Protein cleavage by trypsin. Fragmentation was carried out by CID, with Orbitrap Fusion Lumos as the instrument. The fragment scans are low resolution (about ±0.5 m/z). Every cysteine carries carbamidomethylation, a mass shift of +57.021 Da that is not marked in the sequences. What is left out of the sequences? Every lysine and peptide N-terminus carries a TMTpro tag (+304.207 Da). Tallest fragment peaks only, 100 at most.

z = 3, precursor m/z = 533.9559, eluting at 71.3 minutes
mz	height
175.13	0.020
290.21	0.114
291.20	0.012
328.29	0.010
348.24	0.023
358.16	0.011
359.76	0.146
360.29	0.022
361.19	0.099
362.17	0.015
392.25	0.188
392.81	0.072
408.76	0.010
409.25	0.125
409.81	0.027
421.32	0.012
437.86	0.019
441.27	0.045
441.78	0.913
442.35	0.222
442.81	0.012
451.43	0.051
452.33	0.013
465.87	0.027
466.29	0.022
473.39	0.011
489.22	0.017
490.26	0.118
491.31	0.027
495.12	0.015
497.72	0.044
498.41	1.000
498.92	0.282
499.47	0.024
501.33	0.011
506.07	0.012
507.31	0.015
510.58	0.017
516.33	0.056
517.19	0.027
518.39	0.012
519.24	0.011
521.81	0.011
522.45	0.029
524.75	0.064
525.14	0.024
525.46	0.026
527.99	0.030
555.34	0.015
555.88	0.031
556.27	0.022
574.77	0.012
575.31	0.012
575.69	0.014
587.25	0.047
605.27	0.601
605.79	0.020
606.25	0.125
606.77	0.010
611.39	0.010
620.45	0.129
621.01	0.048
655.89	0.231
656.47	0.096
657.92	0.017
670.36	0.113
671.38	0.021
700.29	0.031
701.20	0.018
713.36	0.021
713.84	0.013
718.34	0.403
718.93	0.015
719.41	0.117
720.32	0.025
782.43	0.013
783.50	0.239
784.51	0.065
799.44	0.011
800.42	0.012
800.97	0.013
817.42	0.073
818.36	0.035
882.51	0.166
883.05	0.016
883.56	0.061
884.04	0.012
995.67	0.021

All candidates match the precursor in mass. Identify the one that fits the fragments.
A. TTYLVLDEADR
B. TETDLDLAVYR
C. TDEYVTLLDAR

Which one? A, TTYLVLDEADR.

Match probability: 99%
What each peak is:
  290.21 y2
  359.76 y6(2+)
  361.19 y3
  362.17 y3+i
  392.25 b4(2+)
  409.25 y7(2+)
  441.78 b5(2+)
  465.87 y8(2+)
  490.26 y4
  491.31 y4+i
  498.41 b6(2+)
  555.88 b7(2+)
  587.25 y5-H2O
  605.27 y5
  620.45 b8(2+)
  655.89 b9(2+)
  670.36 b3
  671.38 b3+i
  700.29 y6-H2O
  701.20 y6-H2O+i
  713.36 b10(2+)
  718.34 y6
  783.50 b4
  784.51 b4+i
  817.42 y7
  818.36 y7+i
  882.51 b5
  995.67 b6